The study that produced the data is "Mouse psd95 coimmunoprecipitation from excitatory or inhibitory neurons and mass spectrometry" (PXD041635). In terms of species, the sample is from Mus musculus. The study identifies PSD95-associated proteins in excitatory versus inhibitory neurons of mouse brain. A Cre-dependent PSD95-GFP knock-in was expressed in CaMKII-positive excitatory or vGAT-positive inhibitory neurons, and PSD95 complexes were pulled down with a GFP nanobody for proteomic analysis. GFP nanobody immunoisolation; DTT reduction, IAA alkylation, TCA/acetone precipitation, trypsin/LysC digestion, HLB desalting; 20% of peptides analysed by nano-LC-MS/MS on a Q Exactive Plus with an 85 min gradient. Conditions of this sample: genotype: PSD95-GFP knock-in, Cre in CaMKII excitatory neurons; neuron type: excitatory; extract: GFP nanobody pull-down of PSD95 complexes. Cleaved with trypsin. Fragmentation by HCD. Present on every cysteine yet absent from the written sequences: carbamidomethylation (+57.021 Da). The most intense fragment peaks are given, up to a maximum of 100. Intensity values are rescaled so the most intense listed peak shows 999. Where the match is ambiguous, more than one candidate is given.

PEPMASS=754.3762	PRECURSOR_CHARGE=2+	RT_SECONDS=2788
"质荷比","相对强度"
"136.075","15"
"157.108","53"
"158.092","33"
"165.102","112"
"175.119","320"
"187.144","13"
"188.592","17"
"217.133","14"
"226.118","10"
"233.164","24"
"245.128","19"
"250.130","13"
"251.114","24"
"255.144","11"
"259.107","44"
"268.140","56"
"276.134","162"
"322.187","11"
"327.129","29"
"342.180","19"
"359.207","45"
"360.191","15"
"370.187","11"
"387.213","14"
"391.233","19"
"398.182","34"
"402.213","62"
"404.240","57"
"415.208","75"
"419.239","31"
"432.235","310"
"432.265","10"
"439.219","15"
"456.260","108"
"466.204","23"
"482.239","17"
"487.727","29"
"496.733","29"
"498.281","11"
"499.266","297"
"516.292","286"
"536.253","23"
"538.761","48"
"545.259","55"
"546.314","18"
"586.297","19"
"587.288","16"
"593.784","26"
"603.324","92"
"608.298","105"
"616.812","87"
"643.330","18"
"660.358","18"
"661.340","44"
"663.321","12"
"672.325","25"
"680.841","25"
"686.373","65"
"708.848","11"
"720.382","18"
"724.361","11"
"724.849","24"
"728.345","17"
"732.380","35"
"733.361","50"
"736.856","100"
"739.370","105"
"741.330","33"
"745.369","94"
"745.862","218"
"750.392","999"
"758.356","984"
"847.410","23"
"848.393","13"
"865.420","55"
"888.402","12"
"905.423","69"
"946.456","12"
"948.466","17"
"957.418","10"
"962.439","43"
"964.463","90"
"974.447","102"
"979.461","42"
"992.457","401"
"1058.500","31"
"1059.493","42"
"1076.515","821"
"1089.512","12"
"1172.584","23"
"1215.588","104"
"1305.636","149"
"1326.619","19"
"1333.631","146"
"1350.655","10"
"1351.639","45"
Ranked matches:
#1 FQRPNDFSPPFR - 99%
Modifications: none
Chemical formula: C70H98N20O18
Monoisotopic mass: 1506.7368 Da
Error: +0.7 ppm
Share of listed intensity explained: 85%
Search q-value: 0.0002
Protein match: Glutamate receptor ionotropic, NMDA 2B (Grin2b, Q01097)
Residues: 671-682
Organism: Mus musculus
Peaks accounted for:
- 157.108: y1-H2O
- 158.092: y1-NH3
- 175.119: y1
- 217.133: internal PF-CO
- 245.128: internal PF
- 259.107: b2-NH3
- 276.134: b2
- 322.187: y2
- 327.129: internal PND
- 342.180: internal PPF
- 402.213: y3-NH3
- 404.240: a3
- 415.208: b3-NH3
- 419.239: y3
- 432.235: b3
- 487.727: b8-H2O²⁺
- 496.733: b8²⁺
- 498.281: y4-H2O
- 499.266: y4-NH3
- 516.292: y4
- 536.253: b9-H2O²⁺
- 538.761: y9²⁺
- 545.259: b9²⁺
- 586.297: y5-NH3
- 593.784: b10²⁺
- 603.324: y5
- 608.298: y10-NH3²⁺
- 616.812: y10²⁺
- 643.330: b5
- 672.325: y11-NH3²⁺
- 680.841: y11²⁺
- 732.380: y6-H2O
- 733.361: y6-NH3
- 741.330: b6-NH3
- 745.369: prec-H2O²⁺
- 745.862: prec-NH3²⁺
- 750.392: y6
- 758.356: b6
- 847.410: y7-H2O
- 848.393: y7-NH3
- 865.420: y7
- 888.402: b7-NH3
- 905.423: b7
- 962.439: y8-NH3
- 964.463: a8
- 974.447: b8-H2O
- 979.461: y8
- 992.457: b8
- 1058.500: y9-H2O
- 1059.493: y9-NH3
- 1076.515: y9
- 1089.512: b9
- 1215.588: y10-NH3
- 1305.636: a11
- 1333.631: b11